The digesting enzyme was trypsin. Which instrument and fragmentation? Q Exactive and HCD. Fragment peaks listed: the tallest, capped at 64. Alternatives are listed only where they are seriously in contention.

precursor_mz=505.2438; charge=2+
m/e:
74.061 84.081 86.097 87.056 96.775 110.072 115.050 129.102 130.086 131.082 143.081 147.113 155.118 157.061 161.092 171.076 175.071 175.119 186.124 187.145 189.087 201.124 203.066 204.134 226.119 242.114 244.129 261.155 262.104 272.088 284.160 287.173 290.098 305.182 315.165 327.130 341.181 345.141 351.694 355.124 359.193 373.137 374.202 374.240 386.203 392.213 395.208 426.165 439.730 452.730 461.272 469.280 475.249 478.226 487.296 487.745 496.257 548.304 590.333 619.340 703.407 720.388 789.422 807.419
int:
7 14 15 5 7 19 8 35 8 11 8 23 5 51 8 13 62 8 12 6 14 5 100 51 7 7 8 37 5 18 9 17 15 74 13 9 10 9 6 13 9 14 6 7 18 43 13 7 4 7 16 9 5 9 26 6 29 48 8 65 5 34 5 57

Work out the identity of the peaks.
147.11 y1 | 261.16 y2 | 374.24 y3 | 461.27 y4 | 548.30 y5 | 619.34 y6 | 720.39 y7 | 807.42 y8 | 203.07 b2 | 290.10 b3 | 129.10 y1-H2O | 130.09 y1-NH3 | 244.13 y2-NH3 | 351.69 y7-H2O^2 | 395.21 y8-H2O^2 | 272.09 b3-H2O | 373.14 b4-H2O | 175.07 a2 | 262.10 a3 | 161.09 internal-ST-CO | 171.08 internal-ST-H2O | 189.09 internal-ST | 201.12 internal-SI | 315.17 internal-SIN | 359.19 internal-ASSI | 74.06 imm T | 84.08 imm K-NH3 | 86.10 imm L/I | 87.06 imm N

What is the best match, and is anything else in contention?
SDSTASSINK, confident, 99%